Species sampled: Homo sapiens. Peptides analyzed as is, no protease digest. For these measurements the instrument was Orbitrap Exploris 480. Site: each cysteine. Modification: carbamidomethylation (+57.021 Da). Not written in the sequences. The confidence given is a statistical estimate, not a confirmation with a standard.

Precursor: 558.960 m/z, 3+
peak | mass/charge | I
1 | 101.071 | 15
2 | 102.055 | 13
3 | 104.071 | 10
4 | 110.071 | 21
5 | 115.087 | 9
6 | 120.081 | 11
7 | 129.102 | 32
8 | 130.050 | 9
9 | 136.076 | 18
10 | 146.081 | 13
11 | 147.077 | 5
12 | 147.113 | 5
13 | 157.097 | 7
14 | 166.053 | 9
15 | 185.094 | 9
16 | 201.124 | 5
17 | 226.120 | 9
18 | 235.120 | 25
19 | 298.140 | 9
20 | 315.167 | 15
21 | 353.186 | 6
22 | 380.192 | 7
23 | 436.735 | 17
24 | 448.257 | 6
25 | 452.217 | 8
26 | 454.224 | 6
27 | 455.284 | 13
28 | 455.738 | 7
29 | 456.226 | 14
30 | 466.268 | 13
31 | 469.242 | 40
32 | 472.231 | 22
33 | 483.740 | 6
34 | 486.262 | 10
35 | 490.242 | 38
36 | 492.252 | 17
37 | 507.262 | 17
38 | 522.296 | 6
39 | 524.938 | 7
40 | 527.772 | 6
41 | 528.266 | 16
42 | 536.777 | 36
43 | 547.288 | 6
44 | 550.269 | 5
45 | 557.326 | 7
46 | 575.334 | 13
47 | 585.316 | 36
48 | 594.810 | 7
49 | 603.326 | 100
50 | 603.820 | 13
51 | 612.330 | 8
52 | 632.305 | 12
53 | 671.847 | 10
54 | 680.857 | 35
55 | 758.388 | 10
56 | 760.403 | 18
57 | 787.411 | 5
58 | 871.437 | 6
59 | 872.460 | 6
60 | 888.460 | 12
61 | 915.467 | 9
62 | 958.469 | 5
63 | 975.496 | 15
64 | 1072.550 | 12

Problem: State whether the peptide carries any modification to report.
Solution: The answer is no.

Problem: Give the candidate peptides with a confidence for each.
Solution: HPPASLPSQKYPGPQA (99%)

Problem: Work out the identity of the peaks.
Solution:
* 101.071 = imm. Q
* 110.071 = imm. H
* 136.076 = imm. Y
* 157.097 = PS-CO internal
* 185.094 = PS internal
* 201.124 = SL internal
* 226.120 = PQ internal
* 235.120 = b2
* 298.140 = y3-NH3
* 315.167 = y3
* 380.192 = PGPQ internal
* 452.217 = y5-NH3
* 466.268 = PPASL internal
* 469.242 = y5
* 472.231 = b5-H2O
* 490.242 = b5
* 527.772 = y10-H2O^2
* 528.266 = y10-NH3^2
* 536.777 = y10^2
* 575.334 = a6
* 585.316 = b6-H2O
* 594.810 = b11-H2O^2
* 603.326 = b6
* 603.820 = b11^2
* 632.305 = y6
* 671.847 = b13-H2O^2
* 680.857 = b13^2
* 760.403 = y7
* 787.411 = b8
* 871.437 = y8-NH3
* 888.460 = y8
* 915.467 = b9
* 958.469 = y9-NH3
* 975.496 = y9
* 1072.550 = y10

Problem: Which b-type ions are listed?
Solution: b2, b5, b6, b8, b9, b11 and b13.

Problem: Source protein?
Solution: Chromogranin-A (CHGA, P10645), residues 184 to 199.

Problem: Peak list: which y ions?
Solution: y3, y5, y6, y7, y8, y9 and y10.